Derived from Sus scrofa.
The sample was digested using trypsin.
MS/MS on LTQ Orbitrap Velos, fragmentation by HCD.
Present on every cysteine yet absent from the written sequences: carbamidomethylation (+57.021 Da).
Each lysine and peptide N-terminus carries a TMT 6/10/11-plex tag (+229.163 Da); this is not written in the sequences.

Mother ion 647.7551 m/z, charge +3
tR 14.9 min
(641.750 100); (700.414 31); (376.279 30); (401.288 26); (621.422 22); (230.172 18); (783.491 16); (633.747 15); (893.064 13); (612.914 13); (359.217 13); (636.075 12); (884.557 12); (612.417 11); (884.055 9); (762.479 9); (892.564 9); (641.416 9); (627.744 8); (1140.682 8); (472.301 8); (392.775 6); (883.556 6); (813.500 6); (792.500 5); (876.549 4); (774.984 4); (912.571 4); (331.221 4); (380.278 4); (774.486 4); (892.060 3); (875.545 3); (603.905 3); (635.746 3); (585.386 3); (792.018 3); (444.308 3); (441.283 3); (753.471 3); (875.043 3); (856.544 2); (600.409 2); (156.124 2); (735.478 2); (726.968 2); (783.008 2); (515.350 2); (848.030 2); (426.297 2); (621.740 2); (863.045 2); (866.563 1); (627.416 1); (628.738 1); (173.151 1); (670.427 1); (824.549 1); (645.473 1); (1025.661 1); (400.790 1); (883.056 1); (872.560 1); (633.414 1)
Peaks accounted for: 376.279: y_1+ +K; 645.473: y_3+ +IR; 401.288: y_4++ +R; 515.350: y_6++ +LD; 621.422: y_8++ +LV; 735.478: y_10++ +ID; 792.018: y_11++ +I; 359.217: b_1+ +E; 472.301: b_2+ +I; 585.386: b_3+ +I; 700.414: b_4+ +D; 813.500: b_5+ +L; 912.571: b_6+ +V; 1025.661: b_7+ +L; 1140.682: b_8+ +D; 783.491: b_11++ +RIR; 392.775: y_4-NH3++; 612.417: y_8-H2O++; 612.914: y_8-NH3++; 670.427: y_9-NH3++; 726.968: y_10-NH3++; 774.486: b_11-H2O++; 774.984: b_11-NH3++; 331.221: a_1+; 444.308: a_2+; 641.750: p-H2O+++; 426.297: int. RIR; 230.172: tag ion
Proposed peptide: EIIDLVLDRIRK (confidence 0.50); alternatively ELIDLVLDRIRK (confidence 0.50)
The I/L forms fit the peaks equally well.
Neutral mass: 1940.243 Da